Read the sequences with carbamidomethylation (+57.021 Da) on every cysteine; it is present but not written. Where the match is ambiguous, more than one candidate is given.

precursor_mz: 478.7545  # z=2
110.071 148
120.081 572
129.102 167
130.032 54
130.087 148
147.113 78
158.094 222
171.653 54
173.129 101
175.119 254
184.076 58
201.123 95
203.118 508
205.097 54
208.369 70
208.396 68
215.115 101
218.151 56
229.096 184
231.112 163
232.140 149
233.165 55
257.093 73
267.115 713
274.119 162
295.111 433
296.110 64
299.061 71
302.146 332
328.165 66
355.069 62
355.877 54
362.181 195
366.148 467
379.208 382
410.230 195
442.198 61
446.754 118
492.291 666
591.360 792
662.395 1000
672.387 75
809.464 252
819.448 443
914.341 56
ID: M[+15.9949]FAVIFGR
P(correct): 0.99
PTMs: oxidation on M1
Formula: C45H69N11O10S
Calculated monoisotopic mass: 955.4950 Da
Error: -0.5 ppm
Matched intensity: 65%
Bonds covered: 7 of 7
Order not fixed by the main ion series: none
Ion assignments:
120.081,imm(F)
158.094,y1-NH3
175.119,y1
205.097,internal FG
215.115,y2-NH3
231.112,b2-CH4SO
232.140,y2
267.115,a2
295.111,b2
362.181,y3-NH3
366.148,b3
379.208,y3
446.754,precursor-CH4SO²⁺
492.291,y4
591.360,y5
662.395,y6
809.464,y7

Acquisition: Proteins were digested with trypsin. Fragmentation by HCD; spectra measured on Q Exactive.